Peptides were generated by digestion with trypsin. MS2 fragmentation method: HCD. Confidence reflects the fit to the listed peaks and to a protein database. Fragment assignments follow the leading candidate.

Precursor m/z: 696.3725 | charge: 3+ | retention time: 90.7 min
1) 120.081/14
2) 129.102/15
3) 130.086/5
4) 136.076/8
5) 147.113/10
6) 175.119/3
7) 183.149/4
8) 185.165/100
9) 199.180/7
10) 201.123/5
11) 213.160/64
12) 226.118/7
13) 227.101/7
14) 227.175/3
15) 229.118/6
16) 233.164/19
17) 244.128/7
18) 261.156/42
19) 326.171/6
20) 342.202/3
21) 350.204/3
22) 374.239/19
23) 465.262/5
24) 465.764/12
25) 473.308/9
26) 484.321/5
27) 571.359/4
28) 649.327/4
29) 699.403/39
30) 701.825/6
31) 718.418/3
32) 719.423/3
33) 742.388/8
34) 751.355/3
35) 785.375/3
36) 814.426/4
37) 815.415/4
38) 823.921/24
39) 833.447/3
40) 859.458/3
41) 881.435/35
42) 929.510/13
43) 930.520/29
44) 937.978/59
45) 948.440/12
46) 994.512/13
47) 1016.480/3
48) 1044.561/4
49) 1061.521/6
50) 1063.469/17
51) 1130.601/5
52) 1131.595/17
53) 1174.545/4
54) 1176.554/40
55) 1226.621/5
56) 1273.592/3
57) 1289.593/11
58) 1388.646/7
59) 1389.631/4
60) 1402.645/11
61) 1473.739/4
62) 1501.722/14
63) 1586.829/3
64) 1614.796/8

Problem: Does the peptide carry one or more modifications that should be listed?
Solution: No.

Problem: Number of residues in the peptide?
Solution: 18 residues in total.

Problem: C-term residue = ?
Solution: Residue: lysine (K).

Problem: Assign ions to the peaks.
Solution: 147.11 (y1) | 261.16 (y2) | 374.24 (y3) | 473.31 (y4) | 699.40 (y6) | 350.20 (y6²⁺) | 814.43 (y7) | 1016.48 (y9) | 1226.62 (y11) | 742.39 (y13²⁺) | 823.92 (y14²⁺) | 881.44 (y15²⁺) | 937.98 (y16²⁺) | 994.51 (y17²⁺) | 213.16 (b2) | 1614.80 (b14) | 129.10 (y1-H2O) | 130.09 (y1-NH3) | 244.13 (y2-NH3) | 815.42 (y14-NH3²⁺) | 185.17 (a2) | 199.18 (int LL-CO) | 201.12 (int IS) | 227.10 (int PE) | 227.18 (int LL) | 229.12 (int LD) | 326.17 (int PEV) | 342.20 (int LLD) | 136.08 (imm(Y))

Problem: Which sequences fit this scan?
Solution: VLLDYTRPISDDPEVINK [99%]

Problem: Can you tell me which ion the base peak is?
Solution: The peak at m/z 185.165 is the ion a2, which here means the first 2 residues (VL), charge 1+, minus CO.

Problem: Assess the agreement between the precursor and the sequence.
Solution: With a calculated m/z of 696.3722, the error comes to +0.5 ppm.

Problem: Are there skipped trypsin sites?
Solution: Missed sites: 0.